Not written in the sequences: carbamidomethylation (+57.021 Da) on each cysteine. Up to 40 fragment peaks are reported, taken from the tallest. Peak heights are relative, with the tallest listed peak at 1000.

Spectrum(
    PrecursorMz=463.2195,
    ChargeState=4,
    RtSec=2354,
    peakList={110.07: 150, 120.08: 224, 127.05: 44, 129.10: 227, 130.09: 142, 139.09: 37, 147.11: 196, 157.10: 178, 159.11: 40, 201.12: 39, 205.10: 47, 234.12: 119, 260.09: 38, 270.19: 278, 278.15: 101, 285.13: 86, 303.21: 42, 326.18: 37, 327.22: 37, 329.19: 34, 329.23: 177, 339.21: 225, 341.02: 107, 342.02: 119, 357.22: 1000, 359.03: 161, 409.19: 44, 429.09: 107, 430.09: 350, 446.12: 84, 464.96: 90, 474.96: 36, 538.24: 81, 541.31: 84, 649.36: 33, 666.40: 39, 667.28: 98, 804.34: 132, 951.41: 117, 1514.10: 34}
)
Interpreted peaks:
b3	357.22
b2	270.19
y1-H2O	129.10
b3-H2O	339.21
Imm-F	120.08
y1	147.11
a3	329.23
Imm-H	110.07
y1-NH3	130.09
y6	804.34
y7	951.41
y2	278.15
y5	667.28
int FH	285.13
b5	541.31
y4	538.24
y3++	205.10
y3	409.19
int LS	201.12
int SGD	260.09
Proposed peptides:
1) RLSPSGDSVFHEEMMK, probability 99%
Modifications: none | Elemental formula: C78H124N22O26S2 | Calculated mass: 1848.8499 Da | Mass error: -0.5 ppm | Matched intensity: 67% | Cleavages seen: 10 of 15 | Species: Homo sapiens | Precursor neutral mass: 1848.849 Da | Residues whose order the peaks leave open: R1-L2, P4-S5, G6-V9

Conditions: Species of origin: Homo sapiens. Frag. method: HCD.